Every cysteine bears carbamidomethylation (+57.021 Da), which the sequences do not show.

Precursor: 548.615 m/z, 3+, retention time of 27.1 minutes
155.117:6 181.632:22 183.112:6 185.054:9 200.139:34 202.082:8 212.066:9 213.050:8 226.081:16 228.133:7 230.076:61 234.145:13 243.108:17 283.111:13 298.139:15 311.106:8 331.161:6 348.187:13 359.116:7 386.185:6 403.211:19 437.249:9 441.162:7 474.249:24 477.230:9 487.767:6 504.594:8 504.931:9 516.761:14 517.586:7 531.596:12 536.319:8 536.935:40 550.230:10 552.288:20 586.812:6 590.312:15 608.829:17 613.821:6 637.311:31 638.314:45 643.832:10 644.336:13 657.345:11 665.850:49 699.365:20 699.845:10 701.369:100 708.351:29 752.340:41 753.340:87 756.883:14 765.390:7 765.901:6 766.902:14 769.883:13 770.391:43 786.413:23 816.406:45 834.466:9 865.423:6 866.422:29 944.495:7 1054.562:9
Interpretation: NQANIERDILENSK - almost certain
Mods: none
Calculated monoisotopic mass: 1642.8275 Da
Matched intensity: 25%
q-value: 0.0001
Protein's organism: Saccharomyces cerevisiae
Precursor neutral mass: 1642.823 Da
Order not shown by the fragments: N1-Q2, R7-I9, S13-K14
Ions assigned: y12++ at 701.369, y11++ at 665.850, y9++ at 552.288, b2 at 243.108, y10++ at 608.829, b2-NH3 at 226.081, y5 at 590.312, y13-NH3++ at 756.883, y2 at 234.145, y3 at 348.187, y4 at 477.230, y8++ at 487.767, y3-NH3 at 331.161
Another precursor seems to contribute: DNIDYAPMR/2 at m/z 547.75, with b2 at 230.076, y3 at 403.211, y4 at 474.249, y5 at 637.311, y6 at 752.340, y7 at 865.423

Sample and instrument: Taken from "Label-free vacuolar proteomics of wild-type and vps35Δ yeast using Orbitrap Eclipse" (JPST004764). Sample origin: Saccharomyces cerevisiae. Sample conditions: strain: BY4741; material: isolated vacuoles; genotype: vps35 deletion; time: stationary phase. Digestion protease: trypsin. Setup: Orbitrap Eclipse, HCD.